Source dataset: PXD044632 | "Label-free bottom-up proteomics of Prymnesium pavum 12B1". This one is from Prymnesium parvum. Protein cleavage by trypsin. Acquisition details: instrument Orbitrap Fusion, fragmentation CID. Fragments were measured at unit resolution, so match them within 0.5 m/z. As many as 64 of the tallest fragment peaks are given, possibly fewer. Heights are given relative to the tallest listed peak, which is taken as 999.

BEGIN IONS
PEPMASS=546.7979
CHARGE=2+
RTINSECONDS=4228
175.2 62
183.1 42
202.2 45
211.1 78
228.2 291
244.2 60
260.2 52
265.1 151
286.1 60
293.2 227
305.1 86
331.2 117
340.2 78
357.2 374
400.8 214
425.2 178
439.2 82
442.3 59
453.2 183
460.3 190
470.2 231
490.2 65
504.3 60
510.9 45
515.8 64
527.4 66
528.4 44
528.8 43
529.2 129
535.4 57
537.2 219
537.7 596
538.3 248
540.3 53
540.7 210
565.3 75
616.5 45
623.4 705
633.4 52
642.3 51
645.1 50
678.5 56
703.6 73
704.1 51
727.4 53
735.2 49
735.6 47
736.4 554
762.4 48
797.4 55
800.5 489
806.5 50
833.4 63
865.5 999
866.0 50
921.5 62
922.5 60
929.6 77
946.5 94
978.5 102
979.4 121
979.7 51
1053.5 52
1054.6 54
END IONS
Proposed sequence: LNELYEAIK, probability 0.99
Formula: C50H81N11O16; Monoisotopic mass: 1091.5863 Da; Precursor mass error: -4.6 ppm; Share of listed intensity explained: 53%; Backbone bonds with an ion: 8 of 8; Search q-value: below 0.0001; Observed mass: 1091.581 Da; Order taken from the database: none
Peak assignments: 260.2 [y2], 331.2 [y3], 460.3 [y4], 623.4 [y5], 736.4 [y6], 865.5 [y7], 979.4 [y8], 228.2 [b2], 357.2 [b3], 470.2 [b4], 633.4 [b5], 762.4 [b6], 833.4 [b7], 946.5 [b8], 211.1 [b2-NH3], 340.2 [b3-NH3], 453.2 [b4-NH3], 537.7 [precursor-H2O^2+]